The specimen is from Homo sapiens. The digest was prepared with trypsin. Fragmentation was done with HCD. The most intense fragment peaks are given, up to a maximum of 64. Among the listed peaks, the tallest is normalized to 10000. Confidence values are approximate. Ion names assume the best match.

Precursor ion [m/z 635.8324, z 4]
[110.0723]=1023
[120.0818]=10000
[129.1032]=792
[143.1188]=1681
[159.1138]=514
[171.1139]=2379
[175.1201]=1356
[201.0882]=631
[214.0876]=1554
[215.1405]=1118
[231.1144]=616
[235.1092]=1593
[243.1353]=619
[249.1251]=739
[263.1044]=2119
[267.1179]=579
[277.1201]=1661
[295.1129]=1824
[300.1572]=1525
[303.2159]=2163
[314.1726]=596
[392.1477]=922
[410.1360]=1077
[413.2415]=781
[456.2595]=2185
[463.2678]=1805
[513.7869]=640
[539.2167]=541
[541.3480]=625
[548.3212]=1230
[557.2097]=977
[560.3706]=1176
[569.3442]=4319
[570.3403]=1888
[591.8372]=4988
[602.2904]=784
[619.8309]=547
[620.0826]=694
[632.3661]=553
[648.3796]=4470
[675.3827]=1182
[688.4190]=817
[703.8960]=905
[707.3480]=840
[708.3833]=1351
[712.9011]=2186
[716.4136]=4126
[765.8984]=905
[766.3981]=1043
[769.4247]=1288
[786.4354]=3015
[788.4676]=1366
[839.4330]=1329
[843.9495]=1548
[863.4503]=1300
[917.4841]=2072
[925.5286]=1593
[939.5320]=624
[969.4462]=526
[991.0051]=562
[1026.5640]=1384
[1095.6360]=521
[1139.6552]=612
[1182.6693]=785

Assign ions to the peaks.
120.08: F immonium; 591.84: y10++; 648.38: y11++; 786.44: y13++; 171.11: b2; 712.90: y12++; 303.22: y2; 263.10: FD internal; 917.48: y15++; 295.11: FM(+15.99) internal; 463.27: y7++; 143.12: a2; 277.12: FE internal; 235.11: FD-CO internal; 925.53: y7; 843.95: y14++; 300.16: b3; 788.47: y6; 175.12: y1; 548.32: y9++; 675.38: y5; 215.14: EL-CO internal; 110.07: H immonium; 557.21: FM(+15.99)FD internal; 392.15: DFE internal; 703.90: y12-H2O++; 707.35: b6; 1182.67: y10; 413.24: b4; 249.13: FE-CO internal; 620.08: prec-CH4SO++++ isotope; 201.09: AE internal; 243.14: EL internal; 314.17: AEL internal; 267.12: FM(+15.99)-CO internal; 991.01: y16++; 619.83: prec-CH4SO++++; 539.22: FDFE internal; 969.45: b8; 1095.64: y9

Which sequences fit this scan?
VAELFM(+15.99)FDFEISGIHLDKEKR (confident)

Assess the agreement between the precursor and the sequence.
The calculated value is m/z 635.8268, and the resulting error is +8.8 ppm.